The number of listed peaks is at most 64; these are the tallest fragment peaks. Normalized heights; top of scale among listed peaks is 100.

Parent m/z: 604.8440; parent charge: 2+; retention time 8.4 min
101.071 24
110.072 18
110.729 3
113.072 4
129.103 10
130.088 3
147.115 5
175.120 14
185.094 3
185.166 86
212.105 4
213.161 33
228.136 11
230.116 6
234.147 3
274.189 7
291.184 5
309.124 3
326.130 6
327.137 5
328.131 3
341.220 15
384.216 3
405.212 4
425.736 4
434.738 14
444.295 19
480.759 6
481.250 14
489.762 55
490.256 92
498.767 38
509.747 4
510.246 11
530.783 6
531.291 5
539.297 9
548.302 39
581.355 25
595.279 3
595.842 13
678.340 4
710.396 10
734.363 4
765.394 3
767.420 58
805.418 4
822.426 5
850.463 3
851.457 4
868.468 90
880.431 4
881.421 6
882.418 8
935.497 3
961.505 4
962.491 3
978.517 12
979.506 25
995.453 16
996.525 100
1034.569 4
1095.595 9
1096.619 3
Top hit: IVQTGEHGIVR (almost certain, 99%)
Explained intensity: 84%
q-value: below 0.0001
Protein's organism: Acididesulfobacillus acetoxydans
Residues the ladder does not order: G8-I9
Assigned peaks:
y9: 996.525
y9-NH3++: 490.256
y8: 868.468
a2: 185.166
y7: 767.420
y9-H2O++: 489.762
y10++: 548.302
y9++: 498.767
b2: 213.161
y5: 581.355
y9-NH3: 979.506
imm(Q): 101.071
y4: 444.295
imm(H): 110.072
b3: 341.220
y1: 175.120
y8++: 434.738
parent-H2O++: 595.842
y9-H2O: 978.517
int(VQ): 228.136
y6: 710.396
y10: 1095.595
y10-H2O++: 539.297
y2: 274.189
int(QT): 230.116
y5++: 291.184
b10: 1034.569
y8-H2O++: 425.736
int(QT-H2O): 212.105
b7: 765.394
y8-H2O: 850.463
b9: 935.497
y7++: 384.216

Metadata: The biological source of the sample is Acididesulfobacillus acetoxydans. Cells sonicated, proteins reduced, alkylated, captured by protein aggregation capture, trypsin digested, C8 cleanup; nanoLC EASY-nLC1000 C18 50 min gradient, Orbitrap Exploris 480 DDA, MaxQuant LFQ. Sample conditions: strain: DSM 29876; material: cells; medium: anoxic basal medium with glycerol and yeast extract; time: mid-exponential phase; treatment: nitrate as electron acceptor (20 mM nitrate). Proteolytic enzyme: trypsin. Acquisition details: instrument Orbitrap Exploris 480, fragmentation HCD.